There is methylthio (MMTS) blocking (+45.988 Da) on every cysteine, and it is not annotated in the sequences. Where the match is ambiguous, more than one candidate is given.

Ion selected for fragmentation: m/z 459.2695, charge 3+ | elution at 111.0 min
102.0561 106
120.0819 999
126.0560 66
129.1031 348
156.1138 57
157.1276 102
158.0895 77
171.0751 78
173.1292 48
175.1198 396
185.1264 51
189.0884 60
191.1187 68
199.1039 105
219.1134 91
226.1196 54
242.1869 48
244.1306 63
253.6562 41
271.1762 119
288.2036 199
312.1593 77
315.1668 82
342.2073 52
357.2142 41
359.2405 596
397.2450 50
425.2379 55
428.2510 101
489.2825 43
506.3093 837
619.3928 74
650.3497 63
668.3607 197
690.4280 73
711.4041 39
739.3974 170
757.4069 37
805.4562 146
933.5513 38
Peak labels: 102.0561 a1+; 120.0819 immonium F; 158.0895 y1-NH3+; 175.1198 y1+; 185.1264 internal-AL; 189.0884 a2+; 191.1187 internal-FA-CO; 219.1134 internal-FA; 242.1869 internal-LK; 244.1306 internal-KD; 253.6562 y4++; 271.1762 y2-NH3+; 288.2036 y2+; 312.1593 b3-H2O+; 315.1668 internal-KDA; 357.2142 internal-LKD; 359.2405 y3+; 425.2379 b4-H2O+; 428.2510 internal-LKDA; 489.2825 y4-NH3+; 506.3093 y4+; 619.3928 y5+; 668.3607 b6-H2O+; 690.4280 y6+; 739.3974 b7-H2O+; 757.4069 b7+; 805.4562 y7+; 933.5513 y8+
Possible identities:
- ESLLKDALFALR (0.99)
Mods: none
Theoretical neutral mass: 1374.7871 Da
Precursor error: -0.3 ppm
Matched intensity: 82%
Bonds covered: 8 of 11
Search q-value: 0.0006
Precursor neutral mass: 1374.787 Da

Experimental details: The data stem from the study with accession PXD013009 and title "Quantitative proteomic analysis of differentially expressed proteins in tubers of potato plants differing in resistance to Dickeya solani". Species sampled: Solanum tuberosum. Recorded for this sample: material: tuber tissue. The proteins underwent trypsin digestion. Source instrument: Q Exactive.